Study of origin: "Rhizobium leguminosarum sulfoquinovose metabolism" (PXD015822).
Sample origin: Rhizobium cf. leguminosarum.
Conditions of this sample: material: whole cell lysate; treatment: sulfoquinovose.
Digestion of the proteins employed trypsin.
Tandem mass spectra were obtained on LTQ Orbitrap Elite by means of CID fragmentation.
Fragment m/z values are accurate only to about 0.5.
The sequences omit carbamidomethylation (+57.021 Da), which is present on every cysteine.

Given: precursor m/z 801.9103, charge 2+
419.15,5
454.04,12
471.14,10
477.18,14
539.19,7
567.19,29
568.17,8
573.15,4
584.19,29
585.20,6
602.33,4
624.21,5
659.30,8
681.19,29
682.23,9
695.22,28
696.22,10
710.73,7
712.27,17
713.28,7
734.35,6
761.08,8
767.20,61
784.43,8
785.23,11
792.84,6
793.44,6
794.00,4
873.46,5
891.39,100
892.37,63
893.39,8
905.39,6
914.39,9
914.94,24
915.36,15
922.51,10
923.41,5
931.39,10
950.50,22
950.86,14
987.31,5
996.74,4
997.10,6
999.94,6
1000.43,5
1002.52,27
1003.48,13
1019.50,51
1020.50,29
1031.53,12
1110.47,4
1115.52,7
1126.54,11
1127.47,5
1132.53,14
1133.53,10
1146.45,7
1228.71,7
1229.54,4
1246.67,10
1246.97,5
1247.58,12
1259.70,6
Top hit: GDIANIQPIGFSADGK
Certainty: 0.50
Other candidates: GDIANIQPLGFSADGK (confidence 0.50)
These differ only by I and L, which have the same mass.
Neutral mass: 1601.806 Da
Fragment assignments, assuming the first:
454.04: b5-NH3+
471.14: b5+
477.18: y5+
567.19: b6-NH3+
568.17: b6-NH3+ isotope
584.19: b6+
585.20: b6+ isotope
624.21: y6+
659.30: y13++
681.19: y7+
682.23: y7+ isotope
695.22: b7-NH3+
696.22: b7-NH3+ isotope
712.27: b7+
713.28: b7+ isotope
792.84: prec-H2O++
873.46: y9-H2O+
891.39: y9+
892.37: y9+ isotope
905.39: b9-NH3+
922.51: b9+
923.41: b9+ isotope
1002.52: y10-NH3+
1003.48: y10-NH3+ isotope
1019.50: y10+
1020.50: y10+ isotope
1115.52: y11-NH3+
1126.54: b11+
1127.47: b11+ isotope
1132.53: y11+
1133.53: y11+ isotope
1228.71: y12-H2O+
1246.67: y12+